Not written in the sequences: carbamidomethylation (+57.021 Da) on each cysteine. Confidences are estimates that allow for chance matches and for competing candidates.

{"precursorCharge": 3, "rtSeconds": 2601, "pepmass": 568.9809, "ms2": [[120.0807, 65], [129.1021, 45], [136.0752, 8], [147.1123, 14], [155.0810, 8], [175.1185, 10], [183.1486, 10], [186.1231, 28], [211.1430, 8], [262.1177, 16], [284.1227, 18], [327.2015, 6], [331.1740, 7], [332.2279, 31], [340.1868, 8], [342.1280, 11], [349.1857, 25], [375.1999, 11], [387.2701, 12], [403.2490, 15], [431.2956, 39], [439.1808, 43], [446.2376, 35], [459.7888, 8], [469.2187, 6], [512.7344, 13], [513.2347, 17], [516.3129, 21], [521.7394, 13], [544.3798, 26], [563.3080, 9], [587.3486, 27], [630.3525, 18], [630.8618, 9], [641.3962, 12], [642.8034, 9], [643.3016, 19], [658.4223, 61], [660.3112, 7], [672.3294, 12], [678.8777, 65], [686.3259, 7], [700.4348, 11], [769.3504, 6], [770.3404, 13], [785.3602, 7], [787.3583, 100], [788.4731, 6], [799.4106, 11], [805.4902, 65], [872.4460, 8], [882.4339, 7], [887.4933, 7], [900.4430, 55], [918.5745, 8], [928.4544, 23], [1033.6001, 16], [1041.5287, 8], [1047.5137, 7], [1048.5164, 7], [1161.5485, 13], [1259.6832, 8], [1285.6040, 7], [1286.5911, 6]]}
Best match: KGYPPEDIFNLVGKK
Certainty: 99%
Could also be: none
Calculated mass: 1703.9247 Da
Precursor mass error: -2.2 ppm
From protein: N-acetylneuraminate-9-phosphate synthase (NANS, Q9NR45)
Observed mass: 1703.921 Da
Stretches of unproven order: K1-G2, P5-E6, G13-K14
Assignments: 120.0807 is Imm-F; 129.1021 is y1-18; 136.0752 is Imm-Y; 147.1123 is y1; 186.1231 is b2; 262.1177 is internal-FN; 327.2015 is internal-NLV; 331.1740 is b3-18; 332.2279 is y3; 342.1280 is internal-PED; 349.1857 is b3; 375.1999 is internal-IFN; 403.2490 is y7^2; 431.2956 is y4; 439.1808 is internal-PPED; 446.2376 is b4; 459.7888 is y8^2; 544.3798 is y5; 563.3080 is prec-17^3; 630.3525 is y11^2; 641.3962 is y6-17; 658.4223 is y6; 672.3294 is b6; 678.8777 is y12^2; 769.3504 is b7-18; 770.3404 is b7-17; 787.3583 is b7; 805.4902 is y7; 872.4460 is a8; 882.4339 is b8-18; 900.4430 is b8; 918.5745 is y8; 1033.6001 is y9; 1047.5137 is b9; 1048.5164 is b9+i; 1161.5485 is b10

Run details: The biological source of the sample is Homo sapiens. Fragmentation technique: HCD.